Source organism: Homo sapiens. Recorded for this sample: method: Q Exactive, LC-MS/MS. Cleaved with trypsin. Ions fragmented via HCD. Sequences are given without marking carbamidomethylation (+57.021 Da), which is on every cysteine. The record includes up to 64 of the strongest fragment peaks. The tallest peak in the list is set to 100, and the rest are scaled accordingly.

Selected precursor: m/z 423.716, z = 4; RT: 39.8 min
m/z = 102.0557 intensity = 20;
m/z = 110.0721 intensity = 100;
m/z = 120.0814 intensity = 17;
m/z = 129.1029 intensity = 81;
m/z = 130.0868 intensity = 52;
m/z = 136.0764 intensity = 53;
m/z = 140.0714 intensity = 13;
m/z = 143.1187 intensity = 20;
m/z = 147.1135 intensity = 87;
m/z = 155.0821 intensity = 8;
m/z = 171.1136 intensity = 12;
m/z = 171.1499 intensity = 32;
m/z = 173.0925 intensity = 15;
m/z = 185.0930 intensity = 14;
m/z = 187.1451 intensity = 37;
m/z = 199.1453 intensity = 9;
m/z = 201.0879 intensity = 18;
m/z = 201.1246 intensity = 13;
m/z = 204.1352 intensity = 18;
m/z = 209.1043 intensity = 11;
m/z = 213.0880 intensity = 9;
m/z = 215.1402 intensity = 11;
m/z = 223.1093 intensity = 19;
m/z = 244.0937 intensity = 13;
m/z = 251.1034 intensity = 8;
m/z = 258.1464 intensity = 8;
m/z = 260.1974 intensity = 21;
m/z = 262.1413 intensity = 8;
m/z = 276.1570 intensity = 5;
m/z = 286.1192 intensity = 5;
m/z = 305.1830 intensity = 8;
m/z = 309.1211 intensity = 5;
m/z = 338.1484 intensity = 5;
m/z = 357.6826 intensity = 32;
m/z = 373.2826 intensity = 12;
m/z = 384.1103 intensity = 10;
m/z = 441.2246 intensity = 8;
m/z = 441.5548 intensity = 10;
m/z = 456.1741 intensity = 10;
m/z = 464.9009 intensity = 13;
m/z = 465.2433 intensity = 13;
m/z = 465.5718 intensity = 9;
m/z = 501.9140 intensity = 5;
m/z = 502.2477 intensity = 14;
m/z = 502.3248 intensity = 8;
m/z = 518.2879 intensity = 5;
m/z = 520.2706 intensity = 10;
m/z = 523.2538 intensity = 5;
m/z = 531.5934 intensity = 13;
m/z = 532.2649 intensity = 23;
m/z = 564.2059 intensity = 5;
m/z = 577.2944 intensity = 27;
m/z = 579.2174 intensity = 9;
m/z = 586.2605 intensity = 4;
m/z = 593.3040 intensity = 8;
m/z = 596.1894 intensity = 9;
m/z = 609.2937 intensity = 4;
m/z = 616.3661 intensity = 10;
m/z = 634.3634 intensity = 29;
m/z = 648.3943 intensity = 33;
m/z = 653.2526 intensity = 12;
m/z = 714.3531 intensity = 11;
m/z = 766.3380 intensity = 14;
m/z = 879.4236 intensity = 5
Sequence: VAEAHEN[+0.9840]IIHGSGATGK - confident, 98%
PTMs: deamidation on N7
Molecular formula: C71H114N22O26
Matched intensity: 47%
Protein match: Quinone oxidoreductase (CRYZ, Q08257)
Observed mass: 1690.835 Da
Residues whose order the peaks leave open: H5-I9, S12-A14
Matched peaks:
| m/z | ion |
|---|---|
| 147.1135 | y1 |
| 204.1352 | y2 |
| 305.1830 | y3 |
| 520.2706 | y6 |
| 577.2944 | y7 |
| 714.3531 | y8 |
| 357.6826 | y8^2 |
| 441.2246 | y13^3 |
| 464.9009 | y14^3 |
| 531.5934 | y16^3 |
| 171.1136 | b2 |
| 129.1029 | y1-18 |
| 130.0868 | y1-17 |
| 143.1187 | a2 |
| 338.1484 | int EAH |
| 102.0557 | imm(E) |
| 110.0721 | imm(H) |
| 441.5548 | y13^3+i |